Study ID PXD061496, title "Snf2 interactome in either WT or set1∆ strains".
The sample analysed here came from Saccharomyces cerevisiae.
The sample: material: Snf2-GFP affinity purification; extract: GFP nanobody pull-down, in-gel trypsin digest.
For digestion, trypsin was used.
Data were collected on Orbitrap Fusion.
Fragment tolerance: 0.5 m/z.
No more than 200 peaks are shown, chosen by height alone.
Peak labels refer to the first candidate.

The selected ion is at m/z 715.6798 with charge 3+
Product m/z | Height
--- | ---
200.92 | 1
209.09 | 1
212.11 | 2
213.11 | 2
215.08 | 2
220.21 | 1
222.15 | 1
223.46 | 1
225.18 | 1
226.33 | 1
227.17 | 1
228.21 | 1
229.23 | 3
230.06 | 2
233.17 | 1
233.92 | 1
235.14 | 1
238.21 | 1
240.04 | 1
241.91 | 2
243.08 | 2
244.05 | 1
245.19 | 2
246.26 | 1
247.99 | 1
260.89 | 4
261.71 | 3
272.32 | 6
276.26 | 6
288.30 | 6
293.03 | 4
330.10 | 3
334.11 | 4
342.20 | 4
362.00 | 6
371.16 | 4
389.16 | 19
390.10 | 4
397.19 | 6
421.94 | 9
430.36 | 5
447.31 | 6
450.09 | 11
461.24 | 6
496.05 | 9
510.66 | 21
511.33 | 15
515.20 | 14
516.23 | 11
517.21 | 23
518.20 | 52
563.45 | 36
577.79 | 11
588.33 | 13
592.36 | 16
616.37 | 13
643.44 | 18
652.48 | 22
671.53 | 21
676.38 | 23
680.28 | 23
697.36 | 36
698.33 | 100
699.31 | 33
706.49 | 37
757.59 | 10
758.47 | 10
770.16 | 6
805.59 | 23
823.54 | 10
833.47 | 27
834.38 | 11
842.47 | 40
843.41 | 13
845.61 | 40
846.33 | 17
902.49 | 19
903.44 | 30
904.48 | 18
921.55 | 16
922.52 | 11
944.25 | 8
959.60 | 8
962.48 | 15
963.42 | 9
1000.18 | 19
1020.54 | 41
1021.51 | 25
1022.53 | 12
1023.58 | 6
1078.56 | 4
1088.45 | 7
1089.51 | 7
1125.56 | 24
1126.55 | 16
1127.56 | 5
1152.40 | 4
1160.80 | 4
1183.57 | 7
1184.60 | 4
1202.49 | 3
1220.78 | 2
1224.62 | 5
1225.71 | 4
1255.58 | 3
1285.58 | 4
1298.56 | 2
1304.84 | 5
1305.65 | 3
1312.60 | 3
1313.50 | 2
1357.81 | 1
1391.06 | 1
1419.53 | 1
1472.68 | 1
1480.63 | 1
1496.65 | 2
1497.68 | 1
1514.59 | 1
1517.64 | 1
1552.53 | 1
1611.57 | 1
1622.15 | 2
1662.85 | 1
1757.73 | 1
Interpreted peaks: 276.26 is y2, 389.16 is y3, 518.20 is y4, 833.47 is y7, 962.48 is y8, 1125.56 is y9, 563.45 is y9(2+), 1224.62 is y10, 334.11 is b2, 921.55 is b8, 1020.54 is b9, 510.66 is b9(2+), 1183.57 is b10, 592.36 is b10(2+), 1312.60 is b11, 1000.18 is b17(2+), 371.16 is y3-H2O, 903.44 is b8-H2O, 805.59 is b14-H2O(2+), 390.10 is y3 iso1, 834.38 is y7 iso1, 904.48 is b8-H2O iso1, 922.52 is b8 iso1, 963.42 is y8 iso1, 1021.51 is b9 iso1, 1126.55 is y9 iso1, 1184.60 is b10 iso1, 1225.71 is y10 iso1, 1313.50 is b11 iso1
Candidate peptides:
- [Carbamidomethyl]-IYNTEGSVVYEDSLELEK	0.30
- IYNTE[Carbamidomethyl]GSVVYEDSLELEK	0.05
- another sequence or form	0.65
Measured neutral mass: 2144.018 Da